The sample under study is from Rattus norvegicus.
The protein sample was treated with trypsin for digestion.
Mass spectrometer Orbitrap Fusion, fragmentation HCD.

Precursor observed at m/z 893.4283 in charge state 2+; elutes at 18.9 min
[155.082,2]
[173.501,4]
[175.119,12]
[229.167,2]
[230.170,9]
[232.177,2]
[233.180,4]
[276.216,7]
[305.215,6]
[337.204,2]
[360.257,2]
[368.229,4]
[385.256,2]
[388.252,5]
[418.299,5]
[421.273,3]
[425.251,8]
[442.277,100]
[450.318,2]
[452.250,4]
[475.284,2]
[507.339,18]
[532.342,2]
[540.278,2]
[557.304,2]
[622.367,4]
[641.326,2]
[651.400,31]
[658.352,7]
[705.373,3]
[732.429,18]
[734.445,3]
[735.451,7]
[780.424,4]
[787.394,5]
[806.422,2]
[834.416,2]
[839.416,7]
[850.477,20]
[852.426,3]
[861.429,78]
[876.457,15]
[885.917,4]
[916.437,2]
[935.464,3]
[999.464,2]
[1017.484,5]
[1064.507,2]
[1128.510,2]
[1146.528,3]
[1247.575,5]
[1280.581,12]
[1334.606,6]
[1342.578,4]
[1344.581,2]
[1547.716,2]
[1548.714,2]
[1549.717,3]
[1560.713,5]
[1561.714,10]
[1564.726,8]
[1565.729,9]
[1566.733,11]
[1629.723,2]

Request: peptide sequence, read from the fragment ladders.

The neutral mass is 1784.842 Da for the 2+ precursor at m/z 893.4283.

With water plus a proton (19.018) as the starting point, the y ladder from the C-terminus reads:
y1 175.119: +156.101 = R
y3 385.256: +210.137 = a gap, perhaps L/I + P
y4 442.277: +57.021 = G
y5 557.304: +115.027 = D
y6 658.352: +101.048 = T
y7 787.394: +129.042 = E
y8 916.437: +129.043 = E
y9 1017.484: +101.047 = T
y10 1146.528: +129.044 = E
y11 1247.575: +101.047 = T
y12 1334.606: +87.031 = S
The gap from the last y ion to the whole peptide (MH+) is 451.24, which corresponds to M(+15.99) with the terminal +304.21

b ladder from the N-terminus, baseline proton = 1.007:
b1 452.250: +451.243 = M(+15.99) with the terminal +304.21
b 999.464: +547.214 = an open gap
b 1128.510: +129.046 = E
b 1344.581: +216.071 = a gap, perhaps D + T, or E + S

Result: (tmtpro)-M(ox)STETEETDG<gap 210.137>R, incomplete where a mass is shown.

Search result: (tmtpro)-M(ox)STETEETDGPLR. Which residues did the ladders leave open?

The gap of 210.137 is PL, calculated 210.137.
The peptide's calculated mass is 1784.842 Da.

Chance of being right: 99%
Fragment matches: 175.119 y1; 385.256 y3; 442.277 y4; 557.304 y5; 658.352 y6; 787.394 y7; 916.437 y8; 1017.484 y9; 1146.528 y10; 1247.575 y11; 1334.606 y12; 452.250 b1; 999.464 b6; 1128.510 b7; 1344.581 b9; 368.229 y3-NH3; 425.251 y4-NH3; 540.278 y5-NH3; 641.326 y6-NH3; 475.284 b2-CH4SO; 705.373 b4-CH4SO; 806.422 b5-CH4SO; 935.464 b6-CH4SO; 1064.507 b7-CH4SO; 1280.581 b9-CH4SO; 861.429 precursor-CH4SO++; 305.215 tag ion